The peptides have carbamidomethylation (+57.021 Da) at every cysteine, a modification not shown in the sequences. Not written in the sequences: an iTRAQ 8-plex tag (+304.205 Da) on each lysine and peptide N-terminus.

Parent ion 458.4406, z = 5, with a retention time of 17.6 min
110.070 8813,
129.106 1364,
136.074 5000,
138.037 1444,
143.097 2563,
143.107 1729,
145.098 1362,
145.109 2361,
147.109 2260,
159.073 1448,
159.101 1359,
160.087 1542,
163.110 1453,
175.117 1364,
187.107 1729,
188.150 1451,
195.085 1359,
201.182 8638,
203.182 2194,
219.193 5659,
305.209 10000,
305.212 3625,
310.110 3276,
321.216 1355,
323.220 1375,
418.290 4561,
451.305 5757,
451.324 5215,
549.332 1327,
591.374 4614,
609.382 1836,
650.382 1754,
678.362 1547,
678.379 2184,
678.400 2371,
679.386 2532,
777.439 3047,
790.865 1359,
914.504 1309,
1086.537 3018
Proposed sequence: LMEVHGDYSEDVGTK (secure)
Mods: only the fixed ones; Formula: C85[13C]14H158N24[15N]2O33S; Calculated monoisotopic mass: 2287.1616 Da; Protein match: Small ribosomal subunit protein eS1 (Ahy_A05g024953, A0A444Z7M9); Position in protein: 228-242; Taxon: Arachis hypogaea; Neutral mass: 2287.167 Da; Order not fixed by the main ion series: G6-D7, Y8-D11, G13-T14
Labelled peaks: 110.07 H immonium | 136.07 Y immonium | 305.21 whole tag | 310.11 HGD internal | 418.29 b1 | 451.32 y1 | 549.33 b2 | 591.37 y3-H2O | 609.38 y3 | 650.38 a3 | 678.38 b3 | 777.44 b4 | 790.87 b11++ | 914.50 b5 | 1086.54 b7

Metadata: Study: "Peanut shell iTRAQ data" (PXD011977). The sample analysed here came from Arachis hypogaea. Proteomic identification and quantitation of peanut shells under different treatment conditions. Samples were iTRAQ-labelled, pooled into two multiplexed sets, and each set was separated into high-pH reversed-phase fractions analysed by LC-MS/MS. Sample details: run type: fraction series; material: shell; extract: high-pH reversed-phase peptide fraction; itraq channels: mixed treatment conditions. The digestion used trypsin. Instrument | TripleTOF 5600.